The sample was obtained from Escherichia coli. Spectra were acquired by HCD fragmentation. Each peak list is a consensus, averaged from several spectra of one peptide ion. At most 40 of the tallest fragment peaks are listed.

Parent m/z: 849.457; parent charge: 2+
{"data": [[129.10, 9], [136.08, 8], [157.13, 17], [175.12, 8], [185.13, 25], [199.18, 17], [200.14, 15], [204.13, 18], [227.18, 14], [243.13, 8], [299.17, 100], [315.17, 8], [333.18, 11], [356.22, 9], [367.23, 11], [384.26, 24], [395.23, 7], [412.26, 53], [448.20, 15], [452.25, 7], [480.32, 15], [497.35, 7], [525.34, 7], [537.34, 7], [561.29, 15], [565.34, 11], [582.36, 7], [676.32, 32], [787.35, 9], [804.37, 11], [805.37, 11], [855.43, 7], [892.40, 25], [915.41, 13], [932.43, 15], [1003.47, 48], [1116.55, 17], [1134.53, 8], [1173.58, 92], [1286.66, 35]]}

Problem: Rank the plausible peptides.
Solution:
- ALNLLGLAQQDLDEGK | 0.99

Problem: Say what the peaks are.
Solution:
m/z 129.10: y1-H2O
m/z 157.13: a2
m/z 185.13: b2
m/z 199.18: internal LL-CO
m/z 204.13: y2
m/z 227.18: internal LL
m/z 299.17: b3
m/z 315.17: y3-H2O
m/z 333.18: y3
m/z 384.26: a4
m/z 395.23: b4-NH3
m/z 412.26: b4
m/z 448.20: y4
m/z 497.35: a5
m/z 525.34: b5
m/z 561.29: y5
m/z 565.34: b6-NH3
m/z 582.36: b6
m/z 676.32: y6
m/z 787.35: y7-NH3
m/z 804.37: y7
m/z 805.37: y7 13C
m/z 915.41: y8-NH3
m/z 932.43: y8
m/z 1003.47: y9
m/z 1116.55: y10
m/z 1173.58: y11
m/z 1286.66: y12

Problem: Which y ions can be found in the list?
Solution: y2, y3, y4, y5, y6, y7, y8, y9, y10, y11 and y12.

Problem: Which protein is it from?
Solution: Putative carbamoyltransferase YgeW (ygeW, Q46803), residues 81 to 96.

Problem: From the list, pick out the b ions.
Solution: b2, b3, b4, b5 and b6.